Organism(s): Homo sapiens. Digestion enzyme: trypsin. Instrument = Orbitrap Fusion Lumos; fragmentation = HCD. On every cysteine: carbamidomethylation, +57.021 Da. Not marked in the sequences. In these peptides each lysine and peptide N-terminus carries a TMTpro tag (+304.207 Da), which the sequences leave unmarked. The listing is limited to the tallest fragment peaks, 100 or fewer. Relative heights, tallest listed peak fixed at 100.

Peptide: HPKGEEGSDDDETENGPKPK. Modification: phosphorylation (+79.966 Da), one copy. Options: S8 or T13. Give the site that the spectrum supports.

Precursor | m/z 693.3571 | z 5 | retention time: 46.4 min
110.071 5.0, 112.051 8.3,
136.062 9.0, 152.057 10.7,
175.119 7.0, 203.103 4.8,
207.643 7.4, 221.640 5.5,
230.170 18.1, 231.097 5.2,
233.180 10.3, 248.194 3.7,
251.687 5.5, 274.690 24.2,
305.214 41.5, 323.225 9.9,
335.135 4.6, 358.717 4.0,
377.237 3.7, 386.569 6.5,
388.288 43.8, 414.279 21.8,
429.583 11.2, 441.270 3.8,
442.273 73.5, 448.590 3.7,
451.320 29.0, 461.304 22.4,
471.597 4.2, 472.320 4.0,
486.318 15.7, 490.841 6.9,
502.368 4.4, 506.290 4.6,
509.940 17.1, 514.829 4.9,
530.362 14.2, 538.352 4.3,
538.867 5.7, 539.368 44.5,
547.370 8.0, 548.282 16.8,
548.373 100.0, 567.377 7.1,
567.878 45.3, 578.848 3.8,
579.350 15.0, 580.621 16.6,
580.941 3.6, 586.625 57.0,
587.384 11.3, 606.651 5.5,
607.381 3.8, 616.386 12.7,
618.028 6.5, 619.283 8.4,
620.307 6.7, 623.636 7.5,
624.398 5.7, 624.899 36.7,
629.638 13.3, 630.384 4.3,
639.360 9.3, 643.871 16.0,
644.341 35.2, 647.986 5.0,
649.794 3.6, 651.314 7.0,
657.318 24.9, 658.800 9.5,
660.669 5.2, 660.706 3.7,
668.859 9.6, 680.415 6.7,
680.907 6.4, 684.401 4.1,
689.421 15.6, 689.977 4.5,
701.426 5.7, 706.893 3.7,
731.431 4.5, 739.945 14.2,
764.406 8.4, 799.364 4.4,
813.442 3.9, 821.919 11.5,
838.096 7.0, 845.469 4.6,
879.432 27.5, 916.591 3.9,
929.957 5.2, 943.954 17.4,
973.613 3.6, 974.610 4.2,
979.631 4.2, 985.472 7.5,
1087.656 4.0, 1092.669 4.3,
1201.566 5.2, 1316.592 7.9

The site turns out to be S8: HPKGEEGS[Phospho]DDDETENGPKPK. Supporting ion data: b10^3 at 580.941, b11^3 at 619.283 and y8^2 at 739.945. Fit: S8, not T13.

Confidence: 99%
Identified fragments: 110.071 [imm H], 203.103 [int(ET-CO)], 221.640 [b1^2], 231.097 [int(ET)], 274.690 [y2^2], 305.214 [intact tag], 386.569 [b5^3], 414.279 [a1], 429.583 [b6^3], 442.273 [b1], 448.590 [b7^3], 451.320 [y1], 486.318 [b3^2], 490.841 [y3^2], 514.829 [b4^2], 530.362 [y2-H2O], 539.368 [y4^2], 548.373 [y2], 567.878 [y5^2], 579.350 [b5^2], 580.941 [b10^3], 587.384 [int(PKG)], 616.386 [y6-NH3^2], 619.283 [b11^3], 624.899 [y6^2], 643.871 [b6^2], 680.415 [y7-H2O^2], 680.907 [y7-NH3^2], 689.421 [y7^2], 701.426 [int(NGPK)], 706.893 [b8-H3PO4^2], 731.431 [y8-NH3^2], 739.945 [y8^2], 764.406 [b9-H3PO4^2], 821.919 [b10-H3PO4^2], 845.469 [int(PKGEE)], 879.432 [b11-H3PO4^2], 943.954 [b12-H3PO4^2]